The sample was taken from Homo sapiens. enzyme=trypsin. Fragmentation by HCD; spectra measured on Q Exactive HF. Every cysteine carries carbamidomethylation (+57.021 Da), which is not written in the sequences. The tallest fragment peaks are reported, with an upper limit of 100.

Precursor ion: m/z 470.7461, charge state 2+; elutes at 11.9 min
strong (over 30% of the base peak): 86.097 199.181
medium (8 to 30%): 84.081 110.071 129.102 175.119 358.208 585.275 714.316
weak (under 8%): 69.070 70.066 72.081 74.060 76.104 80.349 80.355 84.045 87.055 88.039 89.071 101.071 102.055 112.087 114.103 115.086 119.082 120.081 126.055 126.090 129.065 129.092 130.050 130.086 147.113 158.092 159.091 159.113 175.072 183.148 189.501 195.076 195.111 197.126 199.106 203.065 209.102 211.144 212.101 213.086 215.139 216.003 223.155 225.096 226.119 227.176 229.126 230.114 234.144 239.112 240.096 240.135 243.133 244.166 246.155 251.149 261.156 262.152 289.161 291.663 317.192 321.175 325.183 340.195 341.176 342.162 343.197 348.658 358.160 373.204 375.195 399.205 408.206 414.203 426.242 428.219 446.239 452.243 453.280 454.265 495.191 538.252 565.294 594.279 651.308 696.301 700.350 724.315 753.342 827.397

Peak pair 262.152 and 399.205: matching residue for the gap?
Gap of 137.053 observed, consistent with residue mass 137.059 for histidine (H).

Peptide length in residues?
8 residues in total.

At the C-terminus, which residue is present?
Arginine, symbol R.

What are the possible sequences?
ILEDAHSR
ID confidence: 0.98

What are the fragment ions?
[(175.119, "y1+"), (262.152, "y2+"), (399.205, "y3+"), (585.275, "y5+"), (714.316, "y6+"), (827.397, "y7+"), (414.203, "y7++"), (227.176, "b2+"), (158.092, "y1-NH3+"), (452.243, "y4-H2O+"), (696.301, "y6-H2O+"), (348.658, "y6-H2O++"), (199.181, "a2+"), (209.102, "AH internal"), (215.139, "LE-CO internal"), (225.096, "HS internal"), (243.133, "LE internal"), (358.160, "LED internal"), (84.045, "imm(E-H2O)"), (86.097, "imm(L/I)"), (88.039, "imm(D)"), (102.055, "imm(E)"), (110.071, "imm(H)"), (112.087, "imm(R-NH3)")]

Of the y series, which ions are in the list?
y1, y2, y3, y5, y6 and y7.

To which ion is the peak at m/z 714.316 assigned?
At m/z 714.316 the ion is y6+, which denotes the last 6 residues (EDAHSR), charge 1+.

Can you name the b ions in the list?
b2.